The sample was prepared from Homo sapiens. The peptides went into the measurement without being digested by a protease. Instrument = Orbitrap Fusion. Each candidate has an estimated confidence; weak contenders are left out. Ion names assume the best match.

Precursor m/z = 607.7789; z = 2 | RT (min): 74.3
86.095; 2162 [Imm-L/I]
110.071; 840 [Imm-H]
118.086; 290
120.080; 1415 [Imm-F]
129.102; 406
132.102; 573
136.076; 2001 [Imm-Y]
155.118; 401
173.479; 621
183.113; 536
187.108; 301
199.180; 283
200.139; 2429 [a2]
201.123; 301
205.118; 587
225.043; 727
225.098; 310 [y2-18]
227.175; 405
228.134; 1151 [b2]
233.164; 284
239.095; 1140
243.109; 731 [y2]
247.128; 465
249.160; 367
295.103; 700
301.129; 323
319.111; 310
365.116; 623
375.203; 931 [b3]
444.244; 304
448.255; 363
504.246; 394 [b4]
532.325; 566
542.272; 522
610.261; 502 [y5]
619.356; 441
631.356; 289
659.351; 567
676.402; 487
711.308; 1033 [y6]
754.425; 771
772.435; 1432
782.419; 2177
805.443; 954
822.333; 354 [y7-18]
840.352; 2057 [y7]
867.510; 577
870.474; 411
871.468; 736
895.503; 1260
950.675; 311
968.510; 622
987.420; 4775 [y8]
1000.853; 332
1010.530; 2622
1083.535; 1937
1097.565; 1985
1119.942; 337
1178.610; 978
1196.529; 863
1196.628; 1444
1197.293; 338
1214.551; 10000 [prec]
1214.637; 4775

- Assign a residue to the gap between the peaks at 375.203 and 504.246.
  They sit 129.043 apart, and that matches glutamate (E) (residue mass 129.043).

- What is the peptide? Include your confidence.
  NLFETGFYHS (prob. 0.99)
Probably mixed in: KLYTGLEYDL, charge 2, m/z 607.82; its peaks: 132.102 -> y1, 247.128 -> y2, 676.402 -> b6, 805.443 -> b7, 968.510 -> b8, 1083.535 -> b9